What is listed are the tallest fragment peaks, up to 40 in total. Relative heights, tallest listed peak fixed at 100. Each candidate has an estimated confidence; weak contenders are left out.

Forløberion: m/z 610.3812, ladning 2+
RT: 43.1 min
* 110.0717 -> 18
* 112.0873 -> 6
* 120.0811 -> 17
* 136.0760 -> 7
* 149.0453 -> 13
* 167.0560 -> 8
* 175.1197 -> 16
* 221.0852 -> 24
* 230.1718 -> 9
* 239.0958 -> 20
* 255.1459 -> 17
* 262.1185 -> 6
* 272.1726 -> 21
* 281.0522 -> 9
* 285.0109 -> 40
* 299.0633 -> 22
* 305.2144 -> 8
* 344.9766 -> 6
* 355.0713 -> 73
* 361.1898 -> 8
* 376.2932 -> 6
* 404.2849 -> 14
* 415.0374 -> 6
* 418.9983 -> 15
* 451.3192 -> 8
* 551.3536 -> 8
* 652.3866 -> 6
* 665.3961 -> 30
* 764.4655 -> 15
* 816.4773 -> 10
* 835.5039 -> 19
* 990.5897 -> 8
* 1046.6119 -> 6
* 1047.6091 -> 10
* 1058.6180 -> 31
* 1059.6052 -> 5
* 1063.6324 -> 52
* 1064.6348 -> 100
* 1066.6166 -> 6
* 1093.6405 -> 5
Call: [TMTpro]-VFNVAIPR
Assignment confidence: very high, 99%
Error: +5.7 ppm
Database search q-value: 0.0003
Protein: F-box only protein 3 (Fbxo3, Q9DC63)
Residues: 391-398
Neutral mass: 1218.748 Da
Residues the ladder does not order: none
Marked peaks:
* 110.0717 -> 18 (?)
* 112.0873 -> 6 (immonium R-NH3)
* 120.0811 -> 17 (immonium F)
* 136.0760 -> 7 (?)
* 149.0453 -> 13 (?)
* 167.0560 -> 8 (?)
* 175.1197 -> 16 (y1)
* 221.0852 -> 24 (?)
* 230.1718 -> 9 (?)
* 239.0958 -> 20 (?)
* 255.1459 -> 17 (y2-NH3)
* 262.1185 -> 6 (?)
* 272.1726 -> 21 (y2)
* 281.0522 -> 9 (?)
* 285.0109 -> 40 (?)
* 299.0633 -> 22 (?)
* 305.2144 -> 8 (tag ion)
* 344.9766 -> 6 (?)
* 355.0713 -> 73 (?)
* 361.1898 -> 8 (int(FNV))
* 376.2932 -> 6 (a1)
* 404.2849 -> 14 (b1)
* 415.0374 -> 6 (?)
* 418.9983 -> 15 (?)
* 451.3192 -> 8 (?)
* 551.3536 -> 8 (b2)
* 652.3866 -> 6 (y6-NH3)
* 665.3961 -> 30 (b3)
* 764.4655 -> 15 (b4)
* 816.4773 -> 10 (y7)
* 835.5039 -> 19 (b5)
* 990.5897 -> 8 (?)
* 1046.6119 -> 6 (?)
* 1047.6091 -> 10 (?)
* 1058.6180 -> 31 (?)
* 1059.6052 -> 5 (?)
* 1063.6324 -> 52 (?)
* 1064.6348 -> 100 (?)
* 1066.6166 -> 6 (?)
* 1093.6405 -> 5 (?)

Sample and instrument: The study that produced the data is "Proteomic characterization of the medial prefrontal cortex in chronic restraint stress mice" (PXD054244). Origin (species): Mus musculus. Experimental condition: material: medial prefrontal cortex. The proteins had been digested by trypsin. Recorded on Orbitrap Fusion Lumos.